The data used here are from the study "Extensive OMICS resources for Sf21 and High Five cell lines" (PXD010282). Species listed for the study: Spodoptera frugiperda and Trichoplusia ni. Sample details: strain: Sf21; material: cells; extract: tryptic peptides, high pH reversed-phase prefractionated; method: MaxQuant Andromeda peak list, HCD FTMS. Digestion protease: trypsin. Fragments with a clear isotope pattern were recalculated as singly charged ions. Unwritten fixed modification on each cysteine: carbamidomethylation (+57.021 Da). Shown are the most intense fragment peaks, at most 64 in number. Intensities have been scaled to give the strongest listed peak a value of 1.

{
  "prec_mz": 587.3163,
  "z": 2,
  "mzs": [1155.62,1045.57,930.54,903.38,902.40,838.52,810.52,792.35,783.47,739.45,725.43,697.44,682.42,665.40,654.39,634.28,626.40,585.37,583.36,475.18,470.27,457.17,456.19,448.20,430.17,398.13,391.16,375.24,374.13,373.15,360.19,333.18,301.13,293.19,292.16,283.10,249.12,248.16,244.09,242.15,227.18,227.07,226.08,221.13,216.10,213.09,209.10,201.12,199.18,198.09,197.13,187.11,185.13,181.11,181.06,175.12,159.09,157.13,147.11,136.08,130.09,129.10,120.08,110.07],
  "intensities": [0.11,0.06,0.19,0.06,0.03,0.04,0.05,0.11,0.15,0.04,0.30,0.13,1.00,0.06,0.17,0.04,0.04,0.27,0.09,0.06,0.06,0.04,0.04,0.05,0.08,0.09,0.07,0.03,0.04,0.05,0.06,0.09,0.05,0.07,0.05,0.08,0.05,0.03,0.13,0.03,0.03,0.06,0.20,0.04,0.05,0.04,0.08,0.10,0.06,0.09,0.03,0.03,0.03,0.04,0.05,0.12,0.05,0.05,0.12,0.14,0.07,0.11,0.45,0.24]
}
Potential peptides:
1. QDFTPPLLSR (99%)
Modified residues: none | Elemental formula: C53H84N14O16 | Calculated mass: 1172.6190 Da | Precursor mass error: -0.8 ppm | Explained intensity: 51% | Order taken from the database: P6-L7, L8-S9
Labelled peaks: 682.42 [y(6)], 120.08 [immonium F], 585.37 [y(5)], 226.08 [b(2)-H2O], 930.54 [y(8)], 783.47 [y(7)], 244.09 [b(2)], 175.12 [y(1)], 201.12 [int(LS)], 293.19 [y(5)++], 391.16 [b(3)], 475.18 [b(4)-NH3], 199.18 [int(LL-CO)], 1045.57 [y(9)], 665.40 [y(6)-NH3], 227.07 [b(2)-NH3], 216.10 [a(2)], 373.15 [b(3)-H2O], 249.12 [int(FT)], 221.13 [int(FT-CO)], 374.13 [b(3)-NH3], 375.24 [y(3)], 227.18 [int(LL)]